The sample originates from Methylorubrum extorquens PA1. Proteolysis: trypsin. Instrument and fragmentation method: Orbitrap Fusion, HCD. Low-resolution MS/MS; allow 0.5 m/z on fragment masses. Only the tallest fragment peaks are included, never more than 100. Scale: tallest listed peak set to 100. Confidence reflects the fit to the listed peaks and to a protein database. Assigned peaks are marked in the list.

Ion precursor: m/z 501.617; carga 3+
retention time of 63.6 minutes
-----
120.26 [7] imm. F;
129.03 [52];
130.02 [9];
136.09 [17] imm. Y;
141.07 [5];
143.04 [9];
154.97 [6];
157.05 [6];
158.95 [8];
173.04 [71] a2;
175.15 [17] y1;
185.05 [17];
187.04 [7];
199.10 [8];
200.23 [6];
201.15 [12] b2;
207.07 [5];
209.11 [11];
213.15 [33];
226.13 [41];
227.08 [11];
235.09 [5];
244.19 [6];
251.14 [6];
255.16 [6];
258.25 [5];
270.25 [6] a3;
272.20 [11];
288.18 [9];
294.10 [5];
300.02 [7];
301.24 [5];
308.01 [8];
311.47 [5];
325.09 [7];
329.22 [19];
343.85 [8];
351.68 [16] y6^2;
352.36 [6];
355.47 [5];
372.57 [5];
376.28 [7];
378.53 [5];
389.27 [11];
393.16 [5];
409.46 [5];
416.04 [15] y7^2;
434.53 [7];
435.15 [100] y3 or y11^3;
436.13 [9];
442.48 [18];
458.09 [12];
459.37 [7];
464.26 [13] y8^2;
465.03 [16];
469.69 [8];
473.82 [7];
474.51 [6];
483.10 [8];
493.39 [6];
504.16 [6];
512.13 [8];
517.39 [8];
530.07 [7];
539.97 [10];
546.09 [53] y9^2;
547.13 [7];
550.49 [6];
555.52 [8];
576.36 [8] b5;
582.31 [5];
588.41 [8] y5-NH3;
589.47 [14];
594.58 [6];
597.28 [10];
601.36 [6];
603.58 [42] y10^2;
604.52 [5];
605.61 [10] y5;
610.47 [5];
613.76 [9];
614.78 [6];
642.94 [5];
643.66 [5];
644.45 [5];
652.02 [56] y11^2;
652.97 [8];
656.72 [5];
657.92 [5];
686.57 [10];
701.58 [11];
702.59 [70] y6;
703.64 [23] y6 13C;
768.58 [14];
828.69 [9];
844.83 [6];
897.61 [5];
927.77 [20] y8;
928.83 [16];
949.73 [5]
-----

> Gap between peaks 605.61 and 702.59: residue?
With a residue mass of 97.05, proline (P) matches the gap of 96.98.

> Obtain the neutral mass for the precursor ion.
Result 1501.829 Da; calc: (m/z − 1.00728) × 3.

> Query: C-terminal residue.
Residue: arginine (R).

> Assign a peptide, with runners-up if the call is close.
SIPDYPKPGIIFR [secure, 99%]